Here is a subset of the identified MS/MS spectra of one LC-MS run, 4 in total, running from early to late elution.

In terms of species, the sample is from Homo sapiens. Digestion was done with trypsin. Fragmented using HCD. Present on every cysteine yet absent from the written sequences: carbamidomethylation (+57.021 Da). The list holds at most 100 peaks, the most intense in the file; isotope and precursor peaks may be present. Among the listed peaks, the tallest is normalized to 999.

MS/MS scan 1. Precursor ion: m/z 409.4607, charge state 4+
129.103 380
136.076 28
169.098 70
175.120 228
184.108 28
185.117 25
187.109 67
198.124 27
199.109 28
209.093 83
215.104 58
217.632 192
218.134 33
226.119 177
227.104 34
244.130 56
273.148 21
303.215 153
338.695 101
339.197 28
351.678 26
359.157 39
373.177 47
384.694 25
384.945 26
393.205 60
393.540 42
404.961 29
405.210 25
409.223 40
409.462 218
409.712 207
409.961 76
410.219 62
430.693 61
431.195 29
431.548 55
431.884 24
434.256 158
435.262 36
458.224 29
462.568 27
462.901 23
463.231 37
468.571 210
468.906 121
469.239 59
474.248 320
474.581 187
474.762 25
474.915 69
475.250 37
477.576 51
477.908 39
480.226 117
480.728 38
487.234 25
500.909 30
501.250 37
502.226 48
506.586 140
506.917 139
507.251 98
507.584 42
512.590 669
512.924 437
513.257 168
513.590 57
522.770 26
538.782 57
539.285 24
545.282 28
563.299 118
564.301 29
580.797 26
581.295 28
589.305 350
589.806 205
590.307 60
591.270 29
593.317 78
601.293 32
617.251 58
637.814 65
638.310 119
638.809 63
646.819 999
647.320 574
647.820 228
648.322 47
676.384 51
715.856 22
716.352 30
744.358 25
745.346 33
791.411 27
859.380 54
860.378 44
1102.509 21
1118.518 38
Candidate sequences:
1) VDKDTERDIEMKR (almost certain)
Molecular formula: C66H115N21O25S
Matched intensity: 73%
Peaks accounted for:
ion	m/z
y(1)	175.12
a(2)	187.11
b(2)	215.10
y(3)(2+)	217.63
y(3)(2+) iso1	218.13
int(DK)	244.13
y(4)-H2O(2+)	273.15
y(2)	303.22
y(5)(2+)	338.70
y(5)(2+) iso1	339.20
int(DKD)	359.16
y(12)(4+)	384.69
y(12)(4+) iso1	384.95
y(9)(3+)	393.21
y(9)(3+) iso1	393.54
prec-H2O(4+)	404.96
prec-H2O(4+) iso1	405.21
prec(4+)	409.46
prec(4+) iso1	409.71
prec(4+) iso2	409.96
y(10)(3+)	431.55
y(10)(3+) iso1	431.88
y(3)	434.26
y(3) iso1	435.26
b(4)	458.22
y(11)(3+)	474.25
y(11)(3+) iso1	474.58
y(11)(3+) iso2	474.92
y(11)(3+) iso3	475.25
b(8)(2+)	480.23
b(8)(2+) iso1	480.73
int(DTER)	502.23
y(12)(3+)	512.59
y(12)(3+) iso1	512.92
y(12)(3+) iso2	513.26
y(12)(3+) iso3	513.59
y(8)(2+)	538.78
y(8)(2+) iso1	539.29
y(4)	563.30
y(4) iso1	564.30
y(9)-NH3(2+)	580.80
y(9)-NH3(2+) iso1	581.30
y(9)(2+)	589.31
y(9)(2+) iso1	589.81
y(9)(2+) iso2	590.31
b(10)(2+)	601.29
y(10)-H2O(2+)	637.81
y(10)-NH3(2+)	638.31
y(10)-NH3(2+) iso1	638.81
y(10)(2+)	646.82
y(10)(2+) iso1	647.32
y(10)(2+) iso2	647.82
y(10)(2+) iso3	648.32
y(5)	676.38
y(6)	791.41

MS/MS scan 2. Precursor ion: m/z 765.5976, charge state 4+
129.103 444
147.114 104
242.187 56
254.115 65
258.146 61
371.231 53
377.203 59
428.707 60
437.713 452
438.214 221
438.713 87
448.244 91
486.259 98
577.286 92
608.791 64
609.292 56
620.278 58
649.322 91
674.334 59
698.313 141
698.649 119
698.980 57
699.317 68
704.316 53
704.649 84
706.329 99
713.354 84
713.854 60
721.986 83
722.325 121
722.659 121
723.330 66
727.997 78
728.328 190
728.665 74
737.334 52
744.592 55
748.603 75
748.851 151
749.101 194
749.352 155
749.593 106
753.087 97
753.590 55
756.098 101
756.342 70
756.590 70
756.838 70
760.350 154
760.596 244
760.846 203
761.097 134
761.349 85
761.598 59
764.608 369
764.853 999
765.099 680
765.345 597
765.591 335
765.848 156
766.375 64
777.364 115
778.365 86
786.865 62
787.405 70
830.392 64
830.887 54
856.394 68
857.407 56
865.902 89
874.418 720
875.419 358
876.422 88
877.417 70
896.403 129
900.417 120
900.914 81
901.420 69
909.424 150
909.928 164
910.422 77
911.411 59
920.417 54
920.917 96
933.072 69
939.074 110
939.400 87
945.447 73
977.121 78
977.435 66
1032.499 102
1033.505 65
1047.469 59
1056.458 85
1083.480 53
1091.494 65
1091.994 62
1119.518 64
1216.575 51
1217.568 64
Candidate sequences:
1) (ac)-QLEDSTITGSHQQMSASPSSAPAEEATEK (highly likely)
Molecular formula: C124H199N35O53S
Matched intensity: 33%
Peaks accounted for:
ion	m/z
y(1)-H2O	129.10
y(1)	147.11
y(2)-H2O	258.15
y(3)	377.20
y(8)-H2O(2+)	428.71
y(8)(2+)	437.71
y(8)(2+) iso1	438.21
y(8)(2+) iso2	438.71
y(4)	448.24
y(5)	577.29
y(12)(2+)	608.79
y(12)(2+) iso1	609.29
b(6)-H2O	698.31
b(6)-H2O iso1	699.32
y(6)	706.33
y(15)-H2O(2+)	722.33
y(7)-NH3	760.35
y(7)	777.36
y(7) iso1	778.37
y(8)-H2O	856.39
y(8)	874.42
y(8) iso1	875.42
y(8) iso2	876.42
y(8) iso3	877.42
y(9)	945.45
y(10)	1032.50
y(10) iso1	1033.51
y(21)-H2O(2+)	1056.46
y(11)	1119.52
y(12)	1216.58
y(12) iso1	1217.57

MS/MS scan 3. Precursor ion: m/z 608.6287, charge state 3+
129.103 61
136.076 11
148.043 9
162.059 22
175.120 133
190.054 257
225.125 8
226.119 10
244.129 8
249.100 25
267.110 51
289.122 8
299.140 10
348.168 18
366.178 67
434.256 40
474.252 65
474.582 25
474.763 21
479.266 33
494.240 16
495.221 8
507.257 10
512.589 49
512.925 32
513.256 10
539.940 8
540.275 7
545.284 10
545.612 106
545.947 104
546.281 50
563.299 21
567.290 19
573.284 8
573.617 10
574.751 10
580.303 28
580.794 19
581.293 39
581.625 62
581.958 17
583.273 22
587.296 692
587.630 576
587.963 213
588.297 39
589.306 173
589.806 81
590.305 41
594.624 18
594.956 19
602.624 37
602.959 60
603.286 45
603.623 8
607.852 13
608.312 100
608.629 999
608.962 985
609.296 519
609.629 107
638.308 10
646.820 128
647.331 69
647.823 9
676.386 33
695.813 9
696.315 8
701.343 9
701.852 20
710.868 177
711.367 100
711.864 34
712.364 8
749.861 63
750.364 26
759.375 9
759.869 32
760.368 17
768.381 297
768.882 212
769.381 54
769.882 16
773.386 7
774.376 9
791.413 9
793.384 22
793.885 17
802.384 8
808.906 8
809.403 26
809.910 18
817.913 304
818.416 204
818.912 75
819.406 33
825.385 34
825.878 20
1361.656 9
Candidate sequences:
1) (ac)-M(ox)VDKDTERDIEMKR (almost certain)
Molecular formula: C73H126N22O28S2
Matched intensity: 87%
Peaks accounted for:
ion	m/z
a(1)	162.06
y(1)	175.12
b(1)	190.05
b(2)-CH4SO	225.13
int(DK)	244.13
b(2)	289.12
y(3)	434.26
y(12)(3+)	512.59
y(12)(3+) iso1	512.93
y(12)(3+) iso2	513.26
y(4)-H2O	545.28
y(13)(3+)	545.61
y(13)(3+) iso1	545.95
y(13)(3+) iso2	546.28
y(4)	563.30
b(9)(2+)	574.75
y(9)-H2O(2+)	580.30
y(9)-NH3(2+)	580.79
b(5)-CH4SO	583.27
prec-CH4SO(3+)	587.30
prec-CH4SO(3+) iso1	587.63
prec-CH4SO(3+) iso2	587.96
prec-CH4SO(3+) iso3	588.30
y(9)(2+)	589.31
y(9)(2+) iso1	589.81
y(9)(2+) iso2	590.31
prec-H2O(3+)	602.62
prec-H2O(3+) iso1	602.96
prec(3+)	608.63
prec(3+) iso1	608.96
prec(3+) iso2	609.30
prec(3+) iso3	609.63
y(10)-NH3(2+)	638.31
y(10)(2+)	646.82
y(5)	676.39
b(11)(2+)	695.81
b(11)(2+) iso1	696.32
y(11)(2+)	710.87
y(11)(2+) iso1	711.37
y(11)(2+) iso2	711.86
y(11)(2+) iso3	712.36
y(12)-H2O(2+)	759.38
y(12)-NH3(2+)	759.87
y(12)-NH3(2+) iso1	760.37
y(12)(2+)	768.38
y(12)(2+) iso1	768.88
y(12)(2+) iso2	769.38
y(12)(2+) iso3	769.88
y(6)	791.41
y(13)-H2O(2+)	808.91
y(13)-NH3(2+)	809.40
y(13)-NH3(2+) iso1	809.91
y(13)(2+)	817.91
y(13)(2+) iso1	818.42
y(13)(2+) iso2	818.91
b(13)(2+)	825.39

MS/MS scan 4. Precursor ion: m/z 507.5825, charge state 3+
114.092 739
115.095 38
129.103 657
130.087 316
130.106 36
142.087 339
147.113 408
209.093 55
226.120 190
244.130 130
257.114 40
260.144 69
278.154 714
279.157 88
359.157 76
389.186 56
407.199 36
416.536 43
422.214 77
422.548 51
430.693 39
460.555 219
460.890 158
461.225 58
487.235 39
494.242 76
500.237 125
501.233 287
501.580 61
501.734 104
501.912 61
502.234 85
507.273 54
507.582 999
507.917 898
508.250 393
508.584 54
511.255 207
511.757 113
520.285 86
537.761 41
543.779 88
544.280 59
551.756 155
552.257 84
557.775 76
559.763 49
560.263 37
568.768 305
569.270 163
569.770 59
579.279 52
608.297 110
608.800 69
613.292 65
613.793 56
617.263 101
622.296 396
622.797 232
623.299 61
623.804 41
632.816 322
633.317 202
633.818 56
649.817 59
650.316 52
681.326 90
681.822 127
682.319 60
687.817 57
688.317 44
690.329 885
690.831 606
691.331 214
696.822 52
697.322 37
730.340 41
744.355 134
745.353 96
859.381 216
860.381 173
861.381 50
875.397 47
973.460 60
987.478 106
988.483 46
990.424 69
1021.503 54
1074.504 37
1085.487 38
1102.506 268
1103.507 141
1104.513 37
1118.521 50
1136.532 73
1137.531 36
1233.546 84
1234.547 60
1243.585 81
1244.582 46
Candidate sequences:
1) (ac)-VDKDTERDIEMK (almost certain)
Molecular formula: C62H105N17O25S
Matched intensity: 80%
Peaks accounted for:
ion	m/z
a(1)	114.09
a(1) iso1	115.10
y(1)-H2O	129.10
y(1)-NH3	130.09
y(1)-H2O iso1	130.11
b(1)	142.09
y(1)	147.11
int(DK)	244.13
b(2)	257.11
y(2)-H2O	260.14
y(2)	278.15
y(2) iso1	279.16
int(DKD)	359.16
y(3)-H2O	389.19
y(3)	407.20
y(10)(3+)	422.21
y(10)(3+) iso1	422.55
y(11)(3+)	460.56
y(11)(3+) iso1	460.89
y(11)(3+) iso2	461.23
b(4)	500.24
b(8)(2+)	501.23
prec-H2O(3+)	501.58
b(8)(2+) iso1	501.73
prec-H2O(3+) iso1	501.91
b(8)(2+) iso2	502.23
prec(3+)	507.58
prec(3+) iso1	507.92
prec(3+) iso2	508.25
prec(3+) iso3	508.58
y(8)(2+)	511.26
y(8)(2+) iso1	511.76
y(4)	520.29
b(9)(2+)	557.78
y(9)-H2O(2+)	559.76
y(9)-H2O(2+) iso1	560.26
y(9)(2+)	568.77
y(9)(2+) iso1	569.27
y(9)(2+) iso2	569.77
b(10)-H2O(2+)	613.29
b(10)-H2O(2+) iso1	613.79
b(10)(2+)	622.30
b(10)(2+) iso1	622.80
b(10)(2+) iso2	623.30
b(10)(2+) iso3	623.80
y(10)(2+)	632.82
y(10)(2+) iso1	633.32
y(10)(2+) iso2	633.82
y(11)-H2O(2+)	681.33
y(11)-NH3(2+)	681.82
y(11)-NH3(2+) iso1	682.32
b(11)(2+)	687.82
b(11)(2+) iso1	688.32
y(11)(2+)	690.33
y(11)(2+) iso1	690.83
y(11)(2+) iso2	691.33
y(8)	1021.50
y(9)-H2O	1118.52
y(9)	1136.53
y(9) iso1	1137.53
b(10)	1243.59
b(10) iso1	1244.58